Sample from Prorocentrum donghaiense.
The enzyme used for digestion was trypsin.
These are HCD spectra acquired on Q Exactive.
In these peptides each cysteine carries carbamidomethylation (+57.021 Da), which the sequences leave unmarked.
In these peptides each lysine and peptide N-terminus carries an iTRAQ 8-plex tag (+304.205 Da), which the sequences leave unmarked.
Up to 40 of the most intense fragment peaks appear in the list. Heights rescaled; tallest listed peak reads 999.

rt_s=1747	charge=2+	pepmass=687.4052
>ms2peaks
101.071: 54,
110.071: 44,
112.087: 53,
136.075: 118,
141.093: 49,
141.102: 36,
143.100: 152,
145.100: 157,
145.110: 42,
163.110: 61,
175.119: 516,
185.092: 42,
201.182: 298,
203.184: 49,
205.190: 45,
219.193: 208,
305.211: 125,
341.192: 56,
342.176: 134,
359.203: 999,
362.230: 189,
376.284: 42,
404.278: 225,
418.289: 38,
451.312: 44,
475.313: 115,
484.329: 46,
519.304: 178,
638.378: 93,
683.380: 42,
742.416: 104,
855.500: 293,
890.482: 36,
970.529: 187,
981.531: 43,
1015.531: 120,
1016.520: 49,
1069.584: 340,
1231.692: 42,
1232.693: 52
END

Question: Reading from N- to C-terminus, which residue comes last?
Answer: R, arginine.

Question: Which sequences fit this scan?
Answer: VDLGNSPVIR, probability 99%

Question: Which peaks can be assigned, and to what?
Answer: y_1 175.119 | b_8-NH3 1069.584 | y_8 855.500 | b_1 404.278 | y_9 970.529 | b_2 519.304 | cleaved tag 305.211 | y_7 742.416 | immonium R-NH3 112.087 | a_1 376.284 | b_6 890.482

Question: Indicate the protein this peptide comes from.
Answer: Uncharacterized protein (PCOR1329_LOCUS43663, A0ABN9TYU0, Prorocentrum cordatum), residues 90 to 99.

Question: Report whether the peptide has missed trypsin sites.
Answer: It has none.